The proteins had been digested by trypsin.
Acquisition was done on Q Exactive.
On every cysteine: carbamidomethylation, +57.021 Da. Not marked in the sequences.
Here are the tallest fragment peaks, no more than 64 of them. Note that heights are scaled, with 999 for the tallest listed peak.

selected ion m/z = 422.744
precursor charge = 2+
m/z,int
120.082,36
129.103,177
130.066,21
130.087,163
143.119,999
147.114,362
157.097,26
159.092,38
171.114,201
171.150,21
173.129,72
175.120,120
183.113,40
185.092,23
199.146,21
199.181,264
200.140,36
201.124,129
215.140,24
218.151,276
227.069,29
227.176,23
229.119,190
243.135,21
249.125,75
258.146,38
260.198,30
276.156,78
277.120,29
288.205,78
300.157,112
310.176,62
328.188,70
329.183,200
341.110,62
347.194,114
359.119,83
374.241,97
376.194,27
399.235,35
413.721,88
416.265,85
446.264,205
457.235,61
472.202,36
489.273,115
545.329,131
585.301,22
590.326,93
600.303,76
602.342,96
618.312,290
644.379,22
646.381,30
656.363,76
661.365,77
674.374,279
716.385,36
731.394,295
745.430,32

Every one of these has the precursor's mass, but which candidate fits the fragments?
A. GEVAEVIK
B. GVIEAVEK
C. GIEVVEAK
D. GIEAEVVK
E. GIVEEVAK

Candidate C, GIEVVEAK.

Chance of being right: 99%
Matched peaks:
- 147.114: y1
- 218.151: y2
- 347.194: y3
- 446.264: y4
- 545.329: y5
- 674.374: y6
- 171.114: b2
- 300.157: b3
- 129.103: y1-H2O
- 130.087: y1-NH3
- 200.140: y2-H2O
- 201.124: y2-NH3
- 329.183: y3-H2O
- 656.363: y6-H2O
- 143.119: a2
- 171.150: VV-CO internal
- 199.146: VV internal
- 215.140: IE-CO internal
- 229.119: EV internal
- 243.135: IE internal
- 310.176: EVV-H2O internal
- 328.188: EVV internal
- 457.235: EVVE internal